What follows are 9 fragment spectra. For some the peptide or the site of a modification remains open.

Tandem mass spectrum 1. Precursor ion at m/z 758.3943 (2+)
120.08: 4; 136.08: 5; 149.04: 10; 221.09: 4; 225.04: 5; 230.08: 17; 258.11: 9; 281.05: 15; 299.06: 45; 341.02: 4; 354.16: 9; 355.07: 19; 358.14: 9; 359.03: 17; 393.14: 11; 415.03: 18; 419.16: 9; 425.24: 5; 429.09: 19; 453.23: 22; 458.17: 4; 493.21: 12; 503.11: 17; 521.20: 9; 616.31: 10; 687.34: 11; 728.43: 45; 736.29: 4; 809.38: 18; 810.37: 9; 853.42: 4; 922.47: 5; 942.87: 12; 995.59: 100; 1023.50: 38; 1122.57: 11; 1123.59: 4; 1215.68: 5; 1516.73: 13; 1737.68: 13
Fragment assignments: 136.08 imm Y | 358.14 b4 | 493.21 a5 | 521.20 b5 | 728.43 y7 | 995.59 y10 | 1215.68 y12
Interpretation: GDQGYPGIP[Oxidation]GLIGQK 0.35

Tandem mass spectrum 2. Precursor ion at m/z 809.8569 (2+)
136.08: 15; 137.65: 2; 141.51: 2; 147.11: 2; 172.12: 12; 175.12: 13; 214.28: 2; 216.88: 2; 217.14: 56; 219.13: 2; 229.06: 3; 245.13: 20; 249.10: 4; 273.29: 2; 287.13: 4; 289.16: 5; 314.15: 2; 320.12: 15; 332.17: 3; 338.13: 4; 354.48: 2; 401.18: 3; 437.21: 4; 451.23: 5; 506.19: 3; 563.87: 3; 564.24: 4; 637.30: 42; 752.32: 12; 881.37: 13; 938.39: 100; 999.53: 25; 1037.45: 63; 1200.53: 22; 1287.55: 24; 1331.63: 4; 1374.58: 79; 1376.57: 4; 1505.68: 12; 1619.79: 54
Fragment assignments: 136.08 imm Y | 175.12 y1 | 217.14 a2 | 245.13 b2 | 287.13 y2-NH3 | 314.15 b3-H2O | 320.12 internal SSY-H2O | 332.17 b3 | 338.13 internal SSY | 401.18 b4-H2O | 451.23 y3 | 564.24 b5-H2O | 637.30 y5 | 752.32 y6 | 881.37 y7 | 938.39 y8 | 1037.45 y9 | 1200.53 y10 | 1287.55 y11 | 1374.58 y12
Interpretation: MISSYVGEN[Deamidated]GEFER 0.99
Chemical formula: C69H103N17O26S
Monoisotopic mass: 1617.6981 Da
Mass error: +0.7 ppm
Matched intensity: 77%
Taxon: Trichoplusia ni

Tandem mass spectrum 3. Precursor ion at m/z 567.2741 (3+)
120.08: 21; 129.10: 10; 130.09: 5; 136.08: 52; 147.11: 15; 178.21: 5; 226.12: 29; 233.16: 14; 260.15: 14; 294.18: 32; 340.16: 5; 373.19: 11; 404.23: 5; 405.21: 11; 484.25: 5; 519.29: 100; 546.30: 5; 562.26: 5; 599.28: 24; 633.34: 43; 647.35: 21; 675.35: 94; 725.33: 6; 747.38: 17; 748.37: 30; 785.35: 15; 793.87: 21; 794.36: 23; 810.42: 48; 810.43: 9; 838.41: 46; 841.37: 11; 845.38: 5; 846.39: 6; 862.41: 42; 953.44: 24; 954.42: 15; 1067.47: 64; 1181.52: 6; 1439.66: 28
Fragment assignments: 120.08 imm F | 129.10 y1-H2O | 130.09 y1-NH3 | 136.08 imm Y | 147.11 y1 | 226.12 internal PQ | 233.16 a2 | 260.15 y4++ | 294.18 y2 | 340.16 internal NPQ | 373.19 internal PQF | 404.23 y3-H2O | 405.21 y3-NH3 | 519.29 y4 | 546.30 b4 | 562.26 internal FREE | 633.34 y5 | 647.35 a5 | 675.35 b5 | 747.38 y6 | 785.35 y12-NH3++ | 793.87 y12++ | 810.42 a6 | 838.41 b6 | 845.38 y7-NH3 | 862.41 y7 | 953.44 b7 | 1067.47 b8 | 1181.52 b9 | 1439.66 y11
Interpretation: LFREEYN[Deamidated]NNPQFK 0.60; alternatively LFREEYNN[Deamidated]NPQFK 0.40
Same sequence; the site is what is uncertain.
Taxon: Trichoplusia ni

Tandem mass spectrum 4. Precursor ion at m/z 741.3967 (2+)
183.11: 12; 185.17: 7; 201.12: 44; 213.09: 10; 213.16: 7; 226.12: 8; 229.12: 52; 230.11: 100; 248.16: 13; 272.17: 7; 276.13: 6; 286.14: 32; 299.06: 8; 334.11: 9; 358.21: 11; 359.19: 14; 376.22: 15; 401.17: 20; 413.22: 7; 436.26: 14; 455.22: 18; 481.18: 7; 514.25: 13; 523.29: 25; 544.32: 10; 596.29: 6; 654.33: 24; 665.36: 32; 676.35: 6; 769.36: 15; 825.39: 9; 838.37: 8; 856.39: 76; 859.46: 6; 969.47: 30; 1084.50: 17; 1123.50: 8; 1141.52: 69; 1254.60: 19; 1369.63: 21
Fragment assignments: 185.17 a2 | 213.09 y2-NH3 | 213.16 b2 | 226.12 internal GPA | 230.11 y2 | 413.22 b4-H2O | 436.26 internal PIGPA | 455.22 y5 | 544.32 b5 | 665.36 y7 | 825.39 y8
Interpretation: IVMSLLC[Carbamidomethyl]PIGPAPN 0.90
Chemical formula: C66H112N16O18S2
Monoisotopic mass: 1480.7782 Da
Mass error: +0.4 ppm
Matched intensity: 27%
Cleavage: one end was not made by the enzyme

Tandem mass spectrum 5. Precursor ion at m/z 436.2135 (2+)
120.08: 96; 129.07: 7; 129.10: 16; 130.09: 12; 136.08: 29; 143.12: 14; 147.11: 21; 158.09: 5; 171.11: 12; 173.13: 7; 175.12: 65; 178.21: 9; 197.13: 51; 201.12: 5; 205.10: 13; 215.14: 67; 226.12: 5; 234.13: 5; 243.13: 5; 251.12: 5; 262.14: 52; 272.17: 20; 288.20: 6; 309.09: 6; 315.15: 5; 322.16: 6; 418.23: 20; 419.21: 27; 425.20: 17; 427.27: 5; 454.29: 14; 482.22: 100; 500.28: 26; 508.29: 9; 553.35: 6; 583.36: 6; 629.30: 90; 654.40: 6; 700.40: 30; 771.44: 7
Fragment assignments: 120.08 imm F | 129.10 y1-H2O | 130.09 y1-NH3 | 136.08 imm Y | 147.11 y1 | 205.10 internal FG | 215.14 a2 | 243.13 b2 | 262.14 y2 | 315.15 y5++ | 425.20 y3 | 482.22 y4 | 629.30 y5
Interpretation: EIFGYDK 0.98
Chemical formula: C41H58N8O13
Monoisotopic mass: 870.4123 Da
Mass error: +0.1 ppm
Matched intensity: 58%

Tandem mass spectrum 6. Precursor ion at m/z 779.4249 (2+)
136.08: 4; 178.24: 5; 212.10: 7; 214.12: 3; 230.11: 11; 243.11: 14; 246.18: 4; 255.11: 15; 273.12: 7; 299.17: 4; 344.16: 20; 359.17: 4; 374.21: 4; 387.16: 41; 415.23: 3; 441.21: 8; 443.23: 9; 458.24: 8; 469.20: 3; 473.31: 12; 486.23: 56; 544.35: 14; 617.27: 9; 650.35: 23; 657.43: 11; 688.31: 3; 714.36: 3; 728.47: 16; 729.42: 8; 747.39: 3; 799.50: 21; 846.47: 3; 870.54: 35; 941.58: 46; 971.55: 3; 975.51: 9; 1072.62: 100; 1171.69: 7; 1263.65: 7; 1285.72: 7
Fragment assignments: 214.12 internal NV | 243.11 internal QN | 246.18 y2 | 255.11 b2-H2O | 273.12 b2 | 299.17 internal IAN | 359.17 a3 | 387.16 b3 | 458.24 a4 | 469.20 b4-NH3 | 473.31 y4 | 486.23 b4 | 544.35 y5 | 617.27 b5 | 657.43 y6 | 688.31 b6 | 728.47 y7 | 799.50 y8 | 870.54 y9 | 941.58 y10 | 1072.62 y11 | 1171.69 y12 | 1285.72 y13
Interpretation: [Carbamyl]-TQNVMAAAAIANIVK 0.90
Chemical formula: C66H116N20O21S
Monoisotopic mass: 1556.8345 Da
Mass error: +0.5 ppm
Matched intensity: 77%

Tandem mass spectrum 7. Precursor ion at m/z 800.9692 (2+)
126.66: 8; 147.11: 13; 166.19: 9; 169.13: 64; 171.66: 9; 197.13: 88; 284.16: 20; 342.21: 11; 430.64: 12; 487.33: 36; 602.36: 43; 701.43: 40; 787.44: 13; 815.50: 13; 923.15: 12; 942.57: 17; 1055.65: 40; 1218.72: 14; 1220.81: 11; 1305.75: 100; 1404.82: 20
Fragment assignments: 147.11 y1 | 169.13 a2 | 197.13 b2 | 284.16 internal PVS | 487.33 y4 | 602.36 y5 | 701.43 y6 | 787.44 b7 | 942.57 y8 | 1055.65 y9 | 1218.72 y10 | 1305.75 y11 | 1404.82 y12
Interpretation: VPVSYLQIVN[Deamidated]NIIK 0.90; alternatively VPVSYLQIVNN[Deamidated]IIK 0.05
Same sequence; the site is what is uncertain.
Chemical formula: C75H125N17O21
Monoisotopic mass: 1599.9236 Da
Mass error: +0.2 ppm
Matched intensity: 86%
Taxon: Trichoplusia ni

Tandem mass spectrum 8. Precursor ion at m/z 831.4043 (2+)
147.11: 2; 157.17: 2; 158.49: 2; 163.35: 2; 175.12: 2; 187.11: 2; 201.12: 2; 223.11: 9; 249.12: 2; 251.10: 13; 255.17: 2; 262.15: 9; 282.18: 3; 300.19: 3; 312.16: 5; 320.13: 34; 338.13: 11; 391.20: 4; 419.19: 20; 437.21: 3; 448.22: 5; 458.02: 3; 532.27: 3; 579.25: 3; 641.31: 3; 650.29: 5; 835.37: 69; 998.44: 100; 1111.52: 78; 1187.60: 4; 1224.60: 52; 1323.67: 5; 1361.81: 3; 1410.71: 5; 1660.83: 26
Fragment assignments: 175.12 y1 | 187.11 internal SV | 223.11 a2 | 251.10 b2 | 262.15 y2 | 300.19 internal SVL | 320.13 b3-H2O | 338.13 b3 | 391.20 y3 | 419.19 b4-H2O | 437.21 b4 | 448.22 y4 | 532.27 b5-H2O | 579.25 y5 | 650.29 y6 | 835.37 y8 | 998.44 y9 | 1111.52 y10 | 1224.60 y11 | 1323.67 y12 | 1410.71 y13
Interpretation: SYSVLLYGQAMGESR via the M+1 peak 0.99
Chemical formula: C72H113N19O24S
Monoisotopic mass: 1659.7927 Da
Matched intensity: 88%
Taxon: Trichoplusia ni

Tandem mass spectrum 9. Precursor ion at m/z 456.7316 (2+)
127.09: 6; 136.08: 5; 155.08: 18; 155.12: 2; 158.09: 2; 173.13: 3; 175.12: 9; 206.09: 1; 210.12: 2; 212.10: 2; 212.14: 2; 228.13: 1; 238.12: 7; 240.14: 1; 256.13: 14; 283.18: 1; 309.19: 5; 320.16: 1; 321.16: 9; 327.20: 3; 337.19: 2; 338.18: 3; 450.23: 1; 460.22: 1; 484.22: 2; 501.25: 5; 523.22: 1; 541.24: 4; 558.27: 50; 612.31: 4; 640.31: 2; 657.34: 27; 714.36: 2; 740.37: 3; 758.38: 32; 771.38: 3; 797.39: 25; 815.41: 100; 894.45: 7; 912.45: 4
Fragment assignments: 127.09 a2 | 136.08 imm Y | 155.08 b2 | 158.09 y1-NH3 | 175.12 y1 | 228.13 a3 | 238.12 b3-H2O | 256.13 b3 | 320.16 internal VGY | 321.16 y2-NH3 | 337.19 b4-H2O | 338.18 y2 | 484.22 y3-NH3 | 501.25 y3 | 541.24 y4-NH3 | 558.27 y4 | 640.31 y5-NH3 | 657.34 y5 | 740.37 y6-H2O | 758.38 y6 | 797.39 y7-H2O | 815.41 y7 | 912.45 p
Interpretation: PGTVGYYR 0.99
Chemical formula: C42H61N11O12
Monoisotopic mass: 911.4501 Da
Mass error: -1.6 ppm
Matched intensity: 89%
Cleavage: one end was not made by the enzyme

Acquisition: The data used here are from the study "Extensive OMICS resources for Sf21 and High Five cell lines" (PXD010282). The study covers Spodoptera frugiperda and Trichoplusia ni. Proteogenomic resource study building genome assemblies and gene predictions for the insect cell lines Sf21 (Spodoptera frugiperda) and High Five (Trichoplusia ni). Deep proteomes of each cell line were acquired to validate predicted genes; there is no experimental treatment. Proteolysis was carried out with trypsin. Processing: isotope clusters collapsed and converted to charge 1; other peaks left as measured.